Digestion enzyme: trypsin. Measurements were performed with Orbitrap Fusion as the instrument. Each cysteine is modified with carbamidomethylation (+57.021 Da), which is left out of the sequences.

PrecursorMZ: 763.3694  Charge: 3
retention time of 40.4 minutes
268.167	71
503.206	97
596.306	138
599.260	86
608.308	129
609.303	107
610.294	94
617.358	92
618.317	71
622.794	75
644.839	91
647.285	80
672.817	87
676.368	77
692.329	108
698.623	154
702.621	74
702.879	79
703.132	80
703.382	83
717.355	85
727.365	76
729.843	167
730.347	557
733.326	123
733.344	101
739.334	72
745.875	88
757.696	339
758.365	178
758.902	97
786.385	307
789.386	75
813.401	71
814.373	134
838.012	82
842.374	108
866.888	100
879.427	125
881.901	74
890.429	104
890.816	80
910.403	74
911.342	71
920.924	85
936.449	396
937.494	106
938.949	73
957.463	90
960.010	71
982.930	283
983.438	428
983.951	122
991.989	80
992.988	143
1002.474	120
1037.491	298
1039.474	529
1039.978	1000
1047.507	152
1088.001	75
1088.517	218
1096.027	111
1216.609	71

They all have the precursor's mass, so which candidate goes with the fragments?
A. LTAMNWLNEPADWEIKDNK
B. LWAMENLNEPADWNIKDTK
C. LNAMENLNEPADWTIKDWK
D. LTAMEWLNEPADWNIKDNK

Pick A, LTAMNWLNEPADWEIKDNK. The b and y ion matches total 10 for A, 1 for B, 2 for C and 5 for D.

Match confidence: 99%
Peak labels:
| m/z | ion |
|---|---|
| 268.167 | b_3-H2O |
| 503.206 | int. AMNW |
| 608.308 | y_10^2+ |
| 617.358 | y_5 |
| 672.817 | y_11^2+ |
| 729.843 | y_12^2+ |
| 757.696 | parent-NH3^3+ |
| 786.385 | y_13^2+ |
| 813.401 | b_7-NH3 |
| 879.427 | y_14^2+ |
| 936.449 | y_15^2+ |
| 1037.491 | y_17^2+ |
| 1047.507 | y_8 |
| 1088.001 | y_18^2+ |